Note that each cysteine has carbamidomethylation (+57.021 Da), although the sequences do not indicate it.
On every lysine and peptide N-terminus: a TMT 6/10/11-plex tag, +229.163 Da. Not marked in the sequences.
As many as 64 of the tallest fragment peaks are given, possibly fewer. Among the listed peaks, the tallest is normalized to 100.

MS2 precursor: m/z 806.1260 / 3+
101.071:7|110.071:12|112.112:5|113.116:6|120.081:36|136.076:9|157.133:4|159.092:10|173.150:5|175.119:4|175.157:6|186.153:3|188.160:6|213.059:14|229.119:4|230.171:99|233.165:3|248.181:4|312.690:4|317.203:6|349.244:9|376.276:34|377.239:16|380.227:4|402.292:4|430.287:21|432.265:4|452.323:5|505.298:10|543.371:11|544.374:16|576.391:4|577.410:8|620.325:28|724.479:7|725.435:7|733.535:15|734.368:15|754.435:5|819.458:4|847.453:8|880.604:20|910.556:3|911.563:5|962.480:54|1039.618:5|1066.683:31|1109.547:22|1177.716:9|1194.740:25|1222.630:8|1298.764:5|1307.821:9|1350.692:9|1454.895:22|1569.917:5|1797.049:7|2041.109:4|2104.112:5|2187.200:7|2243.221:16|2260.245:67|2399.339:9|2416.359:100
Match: FQDNLDFIQWFKK
Confidence: 0.99
Mods: only the fixed ones; Theoretical neutral mass: 2415.3559 Da; Explained intensity: 67%; Protein match: Microtubule-associated protein RP/EB family member 2 (MAPRE2, Q15555); Residues the ladder does not order: none
Labelled peaks:
101.071:7 [imm Q]|110.071:12 [unassigned]|112.112:5 [unassigned]|113.116:6 [unassigned]|120.081:36 [imm F]|136.076:9 [unassigned]|157.133:4 [unassigned]|159.092:10 [imm W]|173.150:5 [unassigned]|175.119:4 [unassigned]|175.157:6 [unassigned]|186.153:3 [unassigned]|188.160:6 [unassigned]|213.059:14 [unassigned]|229.119:4 [LD internal]|230.171:99 [tag ion]|233.165:3 [unassigned]|248.181:4 [unassigned]|312.690:4 [unassigned]|317.203:6 [unassigned]|349.244:9 [a1]|376.276:34 [y1]|377.239:16 [b1]|380.227:4 [unassigned]|402.292:4 [unassigned]|430.287:21 [unassigned]|432.265:4 [unassigned]|452.323:5 [unassigned]|505.298:10 [b2]|543.371:11 [unassigned]|544.374:16 [unassigned]|576.391:4 [unassigned]|577.410:8 [unassigned]|620.325:28 [b3]|724.479:7 [unassigned]|725.435:7 [unassigned]|733.535:15 [y2]|734.368:15 [b4]|754.435:5 [unassigned]|819.458:4 [a5]|847.453:8 [b5]|880.604:20 [y3]|910.556:3 [unassigned]|911.563:5 [unassigned]|962.480:54 [b6]|1039.618:5 [unassigned]|1066.683:31 [y4]|1109.547:22 [b7]|1177.716:9 [y5-NH3]|1194.740:25 [y5]|1222.630:8 [b8]|1298.764:5 [unassigned]|1307.821:9 [y6]|1350.692:9 [b9]|1454.895:22 [y7]|1569.917:5 [y8]|1797.049:7 [y10]|2041.109:4 [b12]|2104.112:5 [unassigned]|2187.200:7 [unassigned]|2243.221:16 [unassigned]|2260.245:67 [unassigned]|2399.339:9 [unassigned]|2416.359:100 [parent]

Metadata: The sample was sourced from Homo sapiens. Conditions of this sample: material: esophageal biopsy; multiplexed: Barrett's esophagus, paired adjacent normal and non-Barrett's control biopsies. Proteolysis was carried out with trypsin. The peptides were measured on Q Exactive HF-X. Note that fragments of known charge are reported as if singly charged.